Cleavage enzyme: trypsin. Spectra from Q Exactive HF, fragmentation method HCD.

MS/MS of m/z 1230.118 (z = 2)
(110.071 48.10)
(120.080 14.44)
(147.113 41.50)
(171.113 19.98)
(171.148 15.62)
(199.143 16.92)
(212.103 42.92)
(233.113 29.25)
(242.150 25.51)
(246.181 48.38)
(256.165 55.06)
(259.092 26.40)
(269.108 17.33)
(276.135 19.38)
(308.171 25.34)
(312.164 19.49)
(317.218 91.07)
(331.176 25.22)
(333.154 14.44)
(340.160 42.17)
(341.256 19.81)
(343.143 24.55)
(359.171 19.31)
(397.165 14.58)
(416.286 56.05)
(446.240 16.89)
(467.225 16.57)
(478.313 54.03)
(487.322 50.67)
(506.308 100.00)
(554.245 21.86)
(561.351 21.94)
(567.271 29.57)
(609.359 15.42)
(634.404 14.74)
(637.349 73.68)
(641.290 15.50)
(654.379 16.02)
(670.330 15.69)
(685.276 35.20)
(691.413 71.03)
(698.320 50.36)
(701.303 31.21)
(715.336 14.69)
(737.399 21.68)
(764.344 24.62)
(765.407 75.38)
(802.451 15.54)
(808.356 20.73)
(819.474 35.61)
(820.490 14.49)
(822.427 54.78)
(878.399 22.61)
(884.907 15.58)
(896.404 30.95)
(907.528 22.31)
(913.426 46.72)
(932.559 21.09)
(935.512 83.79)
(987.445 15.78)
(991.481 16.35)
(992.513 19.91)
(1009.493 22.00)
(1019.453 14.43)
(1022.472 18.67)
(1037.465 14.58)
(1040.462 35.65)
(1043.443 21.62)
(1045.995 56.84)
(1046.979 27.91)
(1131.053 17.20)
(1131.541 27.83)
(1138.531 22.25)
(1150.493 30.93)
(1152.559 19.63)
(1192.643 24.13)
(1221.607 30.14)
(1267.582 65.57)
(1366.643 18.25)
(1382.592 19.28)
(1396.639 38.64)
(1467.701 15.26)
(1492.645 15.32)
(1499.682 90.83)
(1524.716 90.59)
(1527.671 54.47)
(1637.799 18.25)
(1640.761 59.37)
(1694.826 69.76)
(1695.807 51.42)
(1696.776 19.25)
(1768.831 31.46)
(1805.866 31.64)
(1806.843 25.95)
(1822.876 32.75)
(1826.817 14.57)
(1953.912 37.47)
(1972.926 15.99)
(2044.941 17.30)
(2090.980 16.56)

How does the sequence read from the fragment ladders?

Precursor at m/z 1230.118 and 2+, hence neutral mass 2458.221 Da.

Series: y; read from: C-terminus; start: water plus a proton (19.018):
y1 147.113: +128.095 = K
y2 246.181: +99.068 = V
y3 317.218: +71.037 = A
y4 416.286: +99.068 = V
y5 487.322: +71.036 = A
y7 691.413: +204.091 = maybe F + G; order not shown
y8 819.474: +128.061 = Q
y9 932.559: +113.085 = L/I
y11 1192.643: +260.084 = maybe E + M; order not shown
y13 1467.701: +275.058 = maybe C(+57.02) + D; order not shown
y14 1524.716: +57.015 = G
y15 1637.799: +113.083 = L/I
y16 1694.826: +57.027 = G
y17 1822.876: +128.050 = Q
y18 1953.912: +131.036 = M
y19 2090.980: +137.068 = H
From the last y ion up to MH+: 368.25 = a gap of unknown composition

b ladder from the N-terminus, baseline proton = 1.007:
b2 199.143: +198.136 = perhaps V + V
b3 256.165: +57.022 = G
b5 506.308: +250.143 = maybe H + L/I; order not shown
b6 637.349: +131.041 = M
b7 765.407: +128.058 = Q
b8 822.427: +57.020 = G
b9 935.512: +113.085 = L/I
b11 1152.559: +217.047 = maybe C(+57.02) + G; order not shown
b12 1267.582: +115.023 = D
b13 1396.639: +129.057 = E
b14 1527.671: +131.032 = M
b15 1640.761: +113.090 = L/I
b16 1768.831: +128.070 = Q
b18 1972.926: +204.095 = maybe F + G; order not shown

Joining the ladders at b 256.165 and y 2090.980: 113.09 = L/I
Joining the ladders at b 1152.559 and y 1467.701: 160.02 = C(+57.02)

Combined: [198.136]GLHMQGLGC[+57.0215]DEMLQ[204.095]AVAVK. These steps give only the mass of each gap. Read L as L or I.

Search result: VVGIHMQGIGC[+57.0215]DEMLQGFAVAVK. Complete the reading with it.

198.136: VV, 198.137 by calculation
204.095: GF, 204.090 by calculation
The peptide's calculated mass is 2458.217 Da.

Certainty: very high, 99%
Interpreted peaks: y1 +K 147.113; y2 +V 246.181; y3 +A 317.218; y4 +V 416.286; y5 +A 487.322; y7 +GF 691.413; y8 +Q 819.474; y9 +L 932.559; y11 +EM 1192.643; y13 +C[+57.0215]D 1467.701; y14 +G 1524.716; y15 +I 1637.799; y16 +G 1694.826; y17 +Q 1822.876; y18 +M 1953.912; y19 +H 2090.980; y19++ 1045.995; y21++ +GI 1131.053; b2 +VV 199.143; b3 +G 256.165; b5 +IH 506.308; b6 +M 637.349; b7 +Q 765.407; b8 +G 822.427; b9 +I 935.512; b11 +GC[+57.0215] 1152.559; b12 +D 1267.582; b13 +E 1396.639; b14 +M 1527.671; b14++ 764.344; b15 +L 1640.761; b16 +Q 1768.831; b16++ 884.907; b17++ +G 913.426; b18 +F 1972.926; b19++ +A 1022.472; y8-NH3 802.451; y17-NH3 1805.866; a2 171.148; a5 478.313; a14 1499.682; prec-NH3++ 1221.607; internal GI 171.113; internal LQ 242.150; internal HM 269.108; internal GFA 276.135; internal GIH 308.171; internal QGF 333.154; internal HMQ 397.165; internal LQGF 446.240; Imm-H 110.071; Imm-F 120.080